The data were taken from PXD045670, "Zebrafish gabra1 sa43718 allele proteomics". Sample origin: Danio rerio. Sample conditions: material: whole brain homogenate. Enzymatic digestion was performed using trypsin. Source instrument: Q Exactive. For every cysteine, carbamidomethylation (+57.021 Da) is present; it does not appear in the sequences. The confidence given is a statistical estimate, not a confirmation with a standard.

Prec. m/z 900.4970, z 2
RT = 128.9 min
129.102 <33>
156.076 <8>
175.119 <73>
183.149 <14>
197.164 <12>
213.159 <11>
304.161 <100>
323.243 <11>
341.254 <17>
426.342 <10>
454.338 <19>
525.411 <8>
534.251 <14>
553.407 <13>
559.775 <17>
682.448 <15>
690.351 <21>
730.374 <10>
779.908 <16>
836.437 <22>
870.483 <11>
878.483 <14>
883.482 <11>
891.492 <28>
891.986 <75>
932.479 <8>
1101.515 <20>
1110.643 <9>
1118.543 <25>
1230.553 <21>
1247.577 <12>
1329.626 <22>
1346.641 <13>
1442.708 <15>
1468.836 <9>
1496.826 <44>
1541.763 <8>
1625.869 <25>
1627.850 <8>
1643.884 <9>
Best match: KLVIVEGELERTEER (confident, 99%)
Modifications: none
Theoretical neutral mass: 1798.9789 Da
Precursor error: +0.3 ppm
Matched intensity: 82%
Observed mass: 1798.979 Da
Residues the ladder does not order: K1-L2, G7-E8, L9-E10, T12-E13
Peak annotations: 304.161 (y2), 891.986 (parent-NH3^2+), 175.119 (y1), 1496.826 (b13), 891.492 (parent-H2O^2+), 1625.869 (b14), 1118.543 (y9), 1329.626 (y11-NH3), 1230.553 (y10-NH3), 690.351 (y5), 1101.515 (y9-NH3), 454.338 (b4), 559.775 (y9^2+), 341.254 (b3), 779.908 (y13^2+), 682.448 (b6), 1442.708 (y12-NH3), 534.251 (y4), 553.407 (b5), 1346.641 (y11), 1247.577 (y10), 323.243 (b3-H2O), 213.159 (internal LV), 730.374 (y12^2+), 426.342 (a4), 1468.836 (a13), 1110.643 (b10), 525.411 (a5), 932.479 (y7)